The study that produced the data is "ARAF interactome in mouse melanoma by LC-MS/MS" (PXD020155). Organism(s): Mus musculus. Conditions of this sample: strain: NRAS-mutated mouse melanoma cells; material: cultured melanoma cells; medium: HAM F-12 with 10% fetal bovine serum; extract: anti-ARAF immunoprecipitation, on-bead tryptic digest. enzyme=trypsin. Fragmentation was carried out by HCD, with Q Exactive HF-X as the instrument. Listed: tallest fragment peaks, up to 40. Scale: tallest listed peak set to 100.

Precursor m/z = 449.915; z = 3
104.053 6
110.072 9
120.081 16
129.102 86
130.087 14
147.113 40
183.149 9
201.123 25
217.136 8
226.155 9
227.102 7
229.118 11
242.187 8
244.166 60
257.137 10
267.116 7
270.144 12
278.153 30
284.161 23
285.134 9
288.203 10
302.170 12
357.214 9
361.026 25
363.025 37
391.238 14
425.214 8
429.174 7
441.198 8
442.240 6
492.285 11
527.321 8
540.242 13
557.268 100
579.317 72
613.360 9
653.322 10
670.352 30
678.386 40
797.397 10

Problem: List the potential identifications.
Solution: KQANDLVSTLMK - near certain, 99%

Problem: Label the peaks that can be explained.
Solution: 147.113 y1+, 278.153 y2+, 391.238 y3+, 492.285 y4+, 579.317 y5+, 678.386 y6+, 442.240 b4+, 557.268 b5+, 670.352 b6+, 129.102 y1-H2O+, 130.087 y1-NH3+, 120.081 b2-H2O++, 425.214 b4-NH3+, 540.242 b5-NH3+, 653.322 b6-NH3+, 201.123 int DL-CO, 229.118 int DL, 284.161 int STL-H2O, 302.170 int STL, 429.174 int QAND, 104.053 M immonium

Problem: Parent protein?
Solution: Unconventional myosin-Ie (Myo1e, E9Q634), residues 567 to 578.

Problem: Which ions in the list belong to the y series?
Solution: y1, y2, y3, y4, y5 and y6.

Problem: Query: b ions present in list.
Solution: b4, b5 and b6.